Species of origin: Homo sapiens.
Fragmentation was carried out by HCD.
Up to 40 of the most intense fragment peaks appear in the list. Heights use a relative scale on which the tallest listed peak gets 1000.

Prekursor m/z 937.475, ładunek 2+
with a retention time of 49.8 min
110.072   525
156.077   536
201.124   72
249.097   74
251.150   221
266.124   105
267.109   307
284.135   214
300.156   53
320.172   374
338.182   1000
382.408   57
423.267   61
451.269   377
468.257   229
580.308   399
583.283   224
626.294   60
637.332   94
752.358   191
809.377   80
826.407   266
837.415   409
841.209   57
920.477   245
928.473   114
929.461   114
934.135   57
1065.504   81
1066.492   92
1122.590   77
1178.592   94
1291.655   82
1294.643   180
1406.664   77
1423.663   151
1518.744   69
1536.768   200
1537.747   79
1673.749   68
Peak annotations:
m/z 110.072: H immonium
m/z 156.077: y1
m/z 201.124: b2
m/z 251.150: internal IH
m/z 266.124: y2-H2O
m/z 267.109: y2-NH3
m/z 284.135: y2
m/z 300.156: internal LEG
m/z 320.172: b3-H2O
m/z 338.182: b3
m/z 451.269: b4
m/z 468.257: y4
m/z 580.308: b5
m/z 583.283: y5
m/z 637.332: b6
m/z 752.358: b7
m/z 809.377: b8
m/z 837.415: y15^2
m/z 920.477: y8-NH3
m/z 928.473: p-H2O^2
m/z 1065.504: b10
m/z 1122.590: y10
m/z 1178.592: b11
m/z 1291.655: b12
m/z 1294.643: y12
m/z 1518.744: y14-H2O
m/z 1536.768: y14
Proposed peptides:
  SIHLEGDGQQLLDALQH	99%
Modified residues: none
Elemental formula: C80H128N24O28
Explained intensity: 84%
Protein's organism: Homo sapiens
Stretches of unproven order: S1-I2, A14-L15